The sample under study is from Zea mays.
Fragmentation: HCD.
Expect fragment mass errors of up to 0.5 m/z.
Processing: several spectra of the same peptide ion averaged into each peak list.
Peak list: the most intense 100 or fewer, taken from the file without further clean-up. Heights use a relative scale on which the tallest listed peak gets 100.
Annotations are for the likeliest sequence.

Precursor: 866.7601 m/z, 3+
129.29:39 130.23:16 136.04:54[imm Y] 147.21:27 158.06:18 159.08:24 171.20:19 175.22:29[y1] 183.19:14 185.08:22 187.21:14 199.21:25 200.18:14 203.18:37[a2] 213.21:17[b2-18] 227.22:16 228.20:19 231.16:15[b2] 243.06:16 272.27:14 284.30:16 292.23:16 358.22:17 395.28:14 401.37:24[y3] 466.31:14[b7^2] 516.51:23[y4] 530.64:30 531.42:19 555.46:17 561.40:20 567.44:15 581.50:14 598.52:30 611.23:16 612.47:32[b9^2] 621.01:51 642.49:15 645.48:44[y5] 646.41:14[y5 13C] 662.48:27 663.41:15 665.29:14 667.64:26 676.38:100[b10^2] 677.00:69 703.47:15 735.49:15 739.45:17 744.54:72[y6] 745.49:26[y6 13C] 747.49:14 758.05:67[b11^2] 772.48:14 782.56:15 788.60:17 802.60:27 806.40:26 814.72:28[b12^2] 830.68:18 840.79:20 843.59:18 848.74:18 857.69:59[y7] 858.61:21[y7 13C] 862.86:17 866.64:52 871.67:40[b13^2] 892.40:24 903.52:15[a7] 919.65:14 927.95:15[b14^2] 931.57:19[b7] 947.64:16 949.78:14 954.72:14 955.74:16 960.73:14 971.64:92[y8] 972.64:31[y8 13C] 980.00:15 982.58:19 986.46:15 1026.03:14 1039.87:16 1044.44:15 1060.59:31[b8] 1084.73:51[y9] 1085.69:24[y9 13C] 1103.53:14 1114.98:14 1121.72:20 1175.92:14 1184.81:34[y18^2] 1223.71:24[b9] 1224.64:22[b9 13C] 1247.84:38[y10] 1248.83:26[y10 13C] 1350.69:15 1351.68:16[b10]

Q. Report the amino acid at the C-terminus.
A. Arginine, R.

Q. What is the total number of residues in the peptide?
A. Number of residues: 20.

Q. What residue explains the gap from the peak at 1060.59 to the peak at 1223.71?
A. The difference is 163.12, which corresponds to tyrosine (Y), residue mass 163.06.

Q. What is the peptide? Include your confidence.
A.
1. MVYDRHEEYQYLNLVEDIIR: 99%

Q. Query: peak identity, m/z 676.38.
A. m/z 676.38 = b10^2; the first 10 residues (MVYDRHEEYQ), charge 2+.

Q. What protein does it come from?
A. Bifunctional dihydrofolate reductase-thymidylate synthase (DRTS, O81395), residues 231 to 250.

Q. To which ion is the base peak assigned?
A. m/z 676.38 is b10^2: the first 10 residues (MVYDRHEEYQ), charge 2+.

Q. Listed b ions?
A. b2, b7, b8, b9, b10, b11, b12, b13 and b14.